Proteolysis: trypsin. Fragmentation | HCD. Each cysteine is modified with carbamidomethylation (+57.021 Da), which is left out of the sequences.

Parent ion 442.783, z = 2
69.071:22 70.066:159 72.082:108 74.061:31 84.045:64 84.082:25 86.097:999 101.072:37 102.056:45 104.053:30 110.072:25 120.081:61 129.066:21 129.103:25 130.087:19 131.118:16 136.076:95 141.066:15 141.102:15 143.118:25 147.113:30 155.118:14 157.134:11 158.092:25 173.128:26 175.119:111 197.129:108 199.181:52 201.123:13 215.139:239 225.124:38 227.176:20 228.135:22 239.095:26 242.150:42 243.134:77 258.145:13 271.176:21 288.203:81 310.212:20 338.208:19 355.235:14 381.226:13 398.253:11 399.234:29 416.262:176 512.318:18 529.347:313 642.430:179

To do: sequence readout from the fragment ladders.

The precursor at m/z 442.783 with charge 2+ has a neutral mass of 883.551 Da.

In the y series, reading runs from the C-terminus and begins at water plus a proton (19.018):
y1 175.119: +156.101 = R
y2 288.203: +113.084 = L/I
y3 416.262: +128.059 = Q
y4 529.347: +113.085 = L/I
y5 642.430: +113.083 = L/I
Going from the last y ion to the whole peptide (MH+): 242.13 = tentatively E + L/I, or K + N, order unknown

Result: <gap 242.13>LLQLR, incomplete where a mass is shown. Leu and Ile weigh the same, so both are written L.

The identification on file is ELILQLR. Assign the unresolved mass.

242.13 Da is EL, whose residues add up to 242.127.
The whole peptide comes to 883.549 Da, against 883.551 measured.

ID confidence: 98%
Interpreted peaks: 175.119 y1, 288.203 y2, 416.262 y3, 529.347 y4, 642.430 y5, 243.134 b2, 158.092 y1-NH3, 271.176 y2-NH3, 398.253 y3-H2O, 399.234 y3-NH3, 512.318 y4-NH3, 225.124 b2-H2O, 338.208 b3-H2O, 102.056 a1, 215.139 a2, 199.181 int. LI-CO, 227.176 int. LI, 242.150 int. LQ, 355.235 int. ILQ, 84.045 immonium E-H2O, 86.097 immonium L/I, 101.072 immonium Q